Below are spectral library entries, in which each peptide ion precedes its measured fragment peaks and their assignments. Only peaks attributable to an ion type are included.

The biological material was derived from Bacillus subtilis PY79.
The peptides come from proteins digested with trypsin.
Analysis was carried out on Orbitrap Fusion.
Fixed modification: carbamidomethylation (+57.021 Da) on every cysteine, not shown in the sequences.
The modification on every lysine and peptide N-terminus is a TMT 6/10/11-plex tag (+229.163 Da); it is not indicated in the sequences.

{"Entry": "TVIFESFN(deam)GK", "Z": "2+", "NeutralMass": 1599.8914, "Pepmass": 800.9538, "peaks": [[1171.621, 9, "y_8"], [1168.612, 9, "b_8"], [1058.539, 16, "y_7"], [911.469, 9, "y_6"], [819.483, 14, "b_5"], [782.427, 15, "y_5"], [695.394, 8, "y_4"], [690.441, 10, "b_4"], [548.326, 5, "y_3"], [543.372, 25, "b_3"], [515.377, 7, "a_3"], [433.298, 45, "y_2"], [430.287, 36, "b_2"], [402.292, 13, "a_2"], [376.277, 27, "y_1"], [331.219, 46, "b_1"], [303.223, 14, "a_1"], [230.170, 100, "cleaved tag"], [120.081, 10, "immonium F"]]}
P(correct): 0.99